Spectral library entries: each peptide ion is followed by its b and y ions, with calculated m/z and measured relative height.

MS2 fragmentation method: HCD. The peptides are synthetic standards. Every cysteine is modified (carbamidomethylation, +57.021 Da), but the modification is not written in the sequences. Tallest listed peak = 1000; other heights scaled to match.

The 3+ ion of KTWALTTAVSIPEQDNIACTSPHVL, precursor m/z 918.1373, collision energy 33
  1580.74;70 = y14
  1354.64;52 = y12
  1226.58;165 = y11
  1172.67;238 = b11
  1111.56;165 = y10
  1059.58;313 = b10
  997.51;130 = y9
  972.55;358 = b9
  884.43;989 = y8
  873.48;571 = b8
  847.41;34 = y15(2+)
  813.39;466 = y7
  802.45;265 = b7
  790.87;453 = y14(2+)
  701.40;163 = b6
  635.36;44 = b12(2+)
  600.35;355 = b5
  552.31;259 = y5
  530.30;73 = b10(2+)
  487.27;185 = b4
  486.78;36 = b9(2+)
  465.28;1000 = y4
  416.23;63 = b3
  368.23;452 = y3
  351.20;23 = b6(2+)
  231.17;41 = y2
  230.15;48 = b2
  132.10;22 = y1

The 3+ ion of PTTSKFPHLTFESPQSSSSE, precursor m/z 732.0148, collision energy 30
  1473.74;106 = b13
  1386.71;53 = b12
  1257.66;58 = b11
  1110.59;55 = b10
  1023.99;30 = b19(2+)
  1009.55;108 = b9
  980.48;53 = b18(2+)
  936.96;69 = b17(2+)
  896.46;70 = b8
  893.44;99 = b16(2+)
  849.93;325 = b15(2+)
  785.90;110 = b14(2+)
  737.37;874 = b13(2+)
  721.30;131 = y7
  693.86;265 = b12(2+)
  662.35;170 = b6
  629.33;129 = b11(2+)
  555.80;68 = b10(2+)
  515.28;149 = b5
  505.28;72 = b9(2+)
  496.19;87 = y5
  448.73;47 = b8(2+)
  409.16;76 = y4
  387.19;48 = b4
  322.12;153 = y3
  300.16;61 = b3
  235.09;1000 = y2
  199.11;250 = b2
  148.06;589 = y1

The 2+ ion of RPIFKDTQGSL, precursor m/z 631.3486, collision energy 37
  1043.56;150 = b9
  986.54;249 = b8
  858.48;236 = b7
  757.44;837 = b6
  642.41;344 = b5
  565.80;92 = b10(2+)
  522.29;81 = b9(2+)
  514.31;1000 = b4
  504.77;56 = y9(2+)
  493.77;136 = b8(2+)
  429.75;126 = b7(2+)
  379.22;202 = b6(2+)
  367.25;699 = b3
  276.16;42 = y3
  254.16;213 = b2
  219.13;315 = y2
  132.10;351 = y1

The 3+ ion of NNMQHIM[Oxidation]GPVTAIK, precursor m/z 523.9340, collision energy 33
  1082.60;123 = y10
  945.54;260 = y9
  832.46;521 = y8
  728.38;275 = y13(2+)
  712.34;70 = b13(2+)
  685.42;936 = y7
  671.35;611 = y12(2+)
  628.40;385 = y6
  625.25;62 = b5
  620.28;18 = b11(2+)
  605.83;378 = y11(2+)
  541.80;923 = y10(2+)
  531.35;243 = y5
  520.23;25 = b9(2+)
  473.28;107 = y9(2+)
  432.28;718 = y4
  416.73;79 = y8(2+)
  360.13;124 = b3
  343.22;56 = y7(2+)
  331.23;278 = y3
  314.71;283 = y6(2+)
  260.20;464 = y2
  229.09;634 = b2
  216.64;20 = y4(2+)
  147.11;1000 = y1

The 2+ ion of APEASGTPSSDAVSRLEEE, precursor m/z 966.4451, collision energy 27
  1763.79;38 = y17
  1655.79;9 = b17
  1634.75;71 = y16
  1563.71;155 = y15
  1526.74;12 = b16
  1476.68;174 = y14
  1419.66;85 = y13
  1413.66;10 = b15
  1318.61;1000 = y12
  1257.56;10 = b14
  1221.56;43 = y11
  1170.53;31 = b13
  1134.53;60 = y10
  1071.46;18 = b12
  1047.50;48 = y9
  1000.42;42 = b11
  932.47;159 = y8
  930.93;313 = y18(2+)
  892.92;181 = b18(2+)
  885.39;15 = b10
  882.40;25 = y17(2+)
  861.43;55 = y7
  828.40;159 = b17(2+)
  817.88;43 = y16(2+)
  798.36;16 = b9
  782.36;8 = y15(2+)
  763.88;46 = b16(2+)
  762.36;146 = y6
  738.84;5 = y14(2+)
  711.33;9 = b8
  710.33;12 = y13(2+)
  707.33;26 = b15(2+)
  675.33;48 = y5
  659.81;89 = y12(2+)
  614.28;416 = b7
  519.23;16 = y4
  513.23;87 = b6
  456.21;159 = b5
  406.15;14 = y3
  369.18;214 = b4
  298.14;447 = b3
  277.10;23 = y2
  169.10;133 = b2
  148.06;16 = y1

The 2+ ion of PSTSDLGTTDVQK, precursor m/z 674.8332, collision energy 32
  1251.61;634 = y12
  1164.57;525 = y11
  1063.53;443 = y10
  976.49;593 = y9
  861.47;565 = y8
  860.40;110 = b9
  748.38;1000 = y7
  691.36;186 = y6
  601.28;154 = b6
  590.31;235 = y5
  489.27;179 = y4
  488.20;497 = b5
  374.24;376 = y3
  373.17;113 = b4
  286.14;160 = b3
  275.17;324 = y2
  185.09;682 = b2
  147.11;568 = y1

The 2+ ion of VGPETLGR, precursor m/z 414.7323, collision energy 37
  729.39;605 = y7
  672.37;267 = y6
  654.35;18 = b7
  575.31;977 = y5
  446.27;1000 = y4
  383.19;7 = b4
  365.20;10 = y7(2+)
  345.22;215 = y3
  336.69;263 = y6(2+)
  254.15;7 = b3
  232.14;157 = y2
  175.12;167 = y1
  157.10;68 = b2

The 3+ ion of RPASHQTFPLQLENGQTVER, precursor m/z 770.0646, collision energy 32
  1383.72;499 = y12
  1286.67;162 = y11
  1173.59;512 = y10
  1135.60;190 = b10
  1045.53;973 = y9
  932.44;778 = y8
  925.46;1000 = b8
  803.40;815 = y7
  778.40;256 = b7
  689.36;335 = y6
  632.34;420 = y5
  632.33;420 = b11(2+)
  568.30;246 = b10(2+)
  549.29;374 = b5
  511.76;430 = b9(2+)
  463.24;542 = b8(2+)
  403.23;147 = y3
  389.70;685 = b7(2+)
  339.18;160 = b6(2+)
  175.12;299 = y1